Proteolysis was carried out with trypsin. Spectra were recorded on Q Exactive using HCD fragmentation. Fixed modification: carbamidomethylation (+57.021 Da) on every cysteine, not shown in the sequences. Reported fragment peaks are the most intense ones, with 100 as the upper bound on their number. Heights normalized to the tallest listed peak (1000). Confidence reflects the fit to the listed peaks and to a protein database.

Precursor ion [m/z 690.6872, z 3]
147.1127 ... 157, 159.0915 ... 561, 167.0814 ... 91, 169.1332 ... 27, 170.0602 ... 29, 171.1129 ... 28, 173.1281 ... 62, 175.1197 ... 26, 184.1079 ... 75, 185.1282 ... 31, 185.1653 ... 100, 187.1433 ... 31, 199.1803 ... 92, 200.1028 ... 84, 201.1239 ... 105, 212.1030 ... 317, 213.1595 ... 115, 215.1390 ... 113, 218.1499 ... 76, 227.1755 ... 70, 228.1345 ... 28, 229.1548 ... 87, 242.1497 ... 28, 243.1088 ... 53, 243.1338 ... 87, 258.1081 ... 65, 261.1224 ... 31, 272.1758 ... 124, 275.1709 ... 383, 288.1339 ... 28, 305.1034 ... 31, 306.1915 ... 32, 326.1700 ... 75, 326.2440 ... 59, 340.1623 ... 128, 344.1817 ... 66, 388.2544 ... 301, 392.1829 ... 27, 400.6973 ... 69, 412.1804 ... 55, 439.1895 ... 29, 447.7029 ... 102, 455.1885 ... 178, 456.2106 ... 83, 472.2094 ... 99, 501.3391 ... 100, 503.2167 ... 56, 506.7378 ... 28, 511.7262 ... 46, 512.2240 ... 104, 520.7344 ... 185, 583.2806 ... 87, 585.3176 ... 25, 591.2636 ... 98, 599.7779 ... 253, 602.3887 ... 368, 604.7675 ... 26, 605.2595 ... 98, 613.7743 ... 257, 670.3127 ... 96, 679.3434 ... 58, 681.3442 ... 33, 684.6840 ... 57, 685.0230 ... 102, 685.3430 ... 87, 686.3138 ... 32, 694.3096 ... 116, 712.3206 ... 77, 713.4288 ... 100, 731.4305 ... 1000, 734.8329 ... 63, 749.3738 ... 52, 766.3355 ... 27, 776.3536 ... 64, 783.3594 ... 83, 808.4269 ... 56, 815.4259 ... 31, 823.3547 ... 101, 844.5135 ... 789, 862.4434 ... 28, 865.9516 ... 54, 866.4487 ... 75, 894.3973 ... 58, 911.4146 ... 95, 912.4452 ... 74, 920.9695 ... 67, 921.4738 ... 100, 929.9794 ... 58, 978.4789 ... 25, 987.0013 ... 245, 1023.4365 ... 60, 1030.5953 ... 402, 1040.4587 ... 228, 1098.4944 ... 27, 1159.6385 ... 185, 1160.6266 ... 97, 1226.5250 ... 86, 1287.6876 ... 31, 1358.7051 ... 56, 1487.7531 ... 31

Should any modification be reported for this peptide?
Negative.

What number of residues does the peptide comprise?
Residue count: 18.

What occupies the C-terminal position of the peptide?
Lysine, i.e. K.

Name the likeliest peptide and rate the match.
#1 PNQDKEAQEWIETILGAK (prob. 99%)

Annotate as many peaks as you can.
147.11 -> y1; 159.09 -> imm W; 171.11 -> int LG; 184.11 -> a2; 187.14 -> int TI-CO; 199.18 -> int IL-CO; 200.10 -> int AQ; 201.12 -> y2-NH3; 212.10 -> b2; 215.14 -> int TI; 218.15 -> y2; 227.18 -> int IL; 242.15 -> int LGA; 243.11 -> int NQ; 243.13 -> int IE; 258.11 -> int QE; 275.17 -> y3; 326.17 -> int IET-H2O; 340.16 -> b3; 344.18 -> int IET; 388.25 -> y4; 392.18 -> b7^2; 447.70 -> b8-NH3^2; 455.19 -> b4; 456.21 -> b8^2; 501.34 -> y5; 511.73 -> b9-H2O^2; 512.22 -> b9-NH3^2; 520.73 -> b9^2; 583.28 -> b5; 602.39 -> y6; 604.77 -> b10-H2O^2; 605.26 -> b10-NH3^2; 613.77 -> b10^2; 670.31 -> b11^2; 684.68 -> precursor-H2O^3; 685.02 -> precursor-NH3^3; 694.31 -> b6-H2O; 712.32 -> b6; 713.43 -> y7-H2O; 731.43 -> y7; 734.83 -> b12^2; 766.34 -> b7-NH3; 776.35 -> b13-H2O^2; 783.36 -> b7; 808.43 -> y14^2; 844.51 -> y8; 865.95 -> y15^2; 866.45 -> y15^2 M+1; 894.40 -> b8-NH3; 911.41 -> b8; 920.97 -> y16-H2O^2; 921.47 -> y16-NH3^2; 929.98 -> y16^2; 978.48 -> y17-NH3^2; 987.00 -> y17^2; 1023.44 -> b9-NH3; 1030.60 -> y9; 1040.46 -> b9; 1159.64 -> y10; 1226.53 -> b10; 1287.69 -> y11; 1358.71 -> y12; 1487.75 -> y13